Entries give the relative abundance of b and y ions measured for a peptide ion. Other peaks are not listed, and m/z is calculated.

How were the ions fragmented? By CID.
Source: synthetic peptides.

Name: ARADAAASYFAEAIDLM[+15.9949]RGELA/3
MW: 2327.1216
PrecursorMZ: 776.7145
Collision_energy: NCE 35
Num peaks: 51
228.15 1 b2+
243.13 1 b5++
273.16 1 y5++
314.16 1 b7++
332.18 1 y3+
389.20 1 y4+
403.22 1 y7++
414.21 1 b4+
439.21 1 b9++
460.73 1 y8++
485.25 1 b5+
512.75 1 b10++
517.27 1 y9++
545.30 2 y5+
548.26 1 b11++
552.79 1 y10++
556.28 1 b6+
612.79 2 b12++
617.31 1 y11++
627.32 1 b7+
648.30 6 b13++
652.83 1 y12++
692.34 2 y6+
704.85 8 b14++
714.35 1 b8+
726.36 2 y13++
762.36 2 b15++
805.42 1 y7+
818.90 4 b16++
851.41 1 y15++
877.42 1 b9+
886.93 1 y16++
892.42 6 b17++
920.45 4 y8+
922.45 1 y17++
970.47 19 b18++
998.98 7 b19++
1015.48 1 y19++
1024.48 1 b10+
1033.53 1 y9+
1063.50 100 b20++
1095.52 1 b11+
1104.57 1 y10+
1120.04 1 b21++
1224.56 1 b12+
1233.61 1 y11+
1295.60 1 b13+
1304.65 1 y12+
1408.69 1 b14+
1451.72 1 y13+
1523.71 1 b15+

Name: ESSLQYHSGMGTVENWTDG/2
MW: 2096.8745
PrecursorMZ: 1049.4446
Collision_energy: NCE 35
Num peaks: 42
292.11 1 y3+
304.11 1 b3+
417.20 2 b4+
478.19 17 y4+
495.22 3 b9++
545.26 5 b5+
560.74 1 b10++
589.25 1 b11++
592.24 16 y5+
639.77 1 b12++
689.31 1 b13++
695.79 1 y13++
708.32 5 b6+
721.28 23 y6+
753.83 2 b14++
777.32 2 y14++
810.85 12 b15++
820.35 16 y7+
841.35 14 y15++
845.38 15 b7+
897.89 9 y16++
903.89 99 b16++
921.39 6 y8+
932.41 24 b8+
954.42 68 b17++
978.42 26 y9+
989.43 12 b9+
1011.93 100 b18++
1109.46 8 y10+
1120.47 41 b10+
1166.48 8 y11+
1177.49 10 b11+
1253.51 13 y12+
1278.54 22 b12+
1377.61 67 b13+
1390.57 21 y13+
1506.65 57 b14+
1553.63 26 y14+
1620.70 34 b15+
1681.69 7 y15+
1794.78 1 y16+
1806.78 8 b16+

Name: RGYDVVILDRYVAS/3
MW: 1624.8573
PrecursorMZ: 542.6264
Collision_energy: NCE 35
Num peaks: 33
177.09 5 y2+
189.10 1 b3++
214.13 1 b2+
276.16 1 y3+
296.15 1 b5++
298.16 1 y5++
345.68 2 b6++
377.19 1 b3+
402.22 9 b7++
412.22 3 y7++
439.22 1 y4+
458.77 10 b8++
468.76 2 y8++
492.22 1 b4+
516.28 2 b9++
518.30 1 y9++
567.83 1 y10++
591.29 5 b5+
594.33 4 b10++
595.32 4 y5+
625.34 1 y11++
675.86 12 b11++
690.36 12 b6+
710.35 6 y6+
725.40 100 b12++
735.39 1 y13++
760.91 96 b13++
803.44 6 b7+
823.43 3 y7+
916.53 1 b8+
936.51 1 y8+
1031.55 1 b9+
1035.58 1 y9+

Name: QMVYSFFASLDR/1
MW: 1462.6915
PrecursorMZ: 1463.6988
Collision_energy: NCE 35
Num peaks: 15
490.26 3 y4+
522.24 4 b4+
561.30 13 y5+
708.37 21 y6+
756.34 2 b6+
855.44 20 y7+
903.41 14 b7+
942.47 23 y8+
974.44 15 b8+
1061.48 9 b9+
1105.53 24 y9+
1174.56 5 b10+
1204.60 45 y10+
1289.59 100 b11+
1335.64 9 y11+